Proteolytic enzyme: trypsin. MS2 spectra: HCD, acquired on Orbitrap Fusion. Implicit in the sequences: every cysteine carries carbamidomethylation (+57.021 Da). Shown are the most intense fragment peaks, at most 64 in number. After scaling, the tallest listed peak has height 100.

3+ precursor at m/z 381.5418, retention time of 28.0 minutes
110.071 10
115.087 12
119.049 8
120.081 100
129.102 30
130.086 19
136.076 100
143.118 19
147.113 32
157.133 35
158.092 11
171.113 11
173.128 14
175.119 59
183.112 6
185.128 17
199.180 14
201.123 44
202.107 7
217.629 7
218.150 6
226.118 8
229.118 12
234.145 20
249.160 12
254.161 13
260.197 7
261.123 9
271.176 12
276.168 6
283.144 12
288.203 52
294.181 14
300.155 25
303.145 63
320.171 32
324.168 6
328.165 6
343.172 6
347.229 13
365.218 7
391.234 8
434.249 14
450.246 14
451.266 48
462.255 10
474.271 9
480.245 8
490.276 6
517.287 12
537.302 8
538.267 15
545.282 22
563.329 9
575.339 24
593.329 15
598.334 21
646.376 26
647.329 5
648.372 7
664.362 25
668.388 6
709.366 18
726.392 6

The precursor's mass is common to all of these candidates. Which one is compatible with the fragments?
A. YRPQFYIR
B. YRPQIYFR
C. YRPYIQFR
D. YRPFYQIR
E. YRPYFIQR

Option A: YRPQFYIR. Matches among the b and y ions: 8 for A, 6 for B, 6 for C, 5 for D and 5 for E.

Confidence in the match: 99%
Ions assigned:
y1+	175.119
y2+	288.203
y3+	451.266
y4+	598.334
y5+	726.392
y7++	490.276
b2+	320.171
b4+	545.282
y1-NH3+	158.092
y2-NH3+	271.176
y5-NH3+	709.366
b2-NH3+	303.145
a4+	517.287
internal PQ	226.118
internal RP	254.161
F immonium	120.081
Y immonium	136.076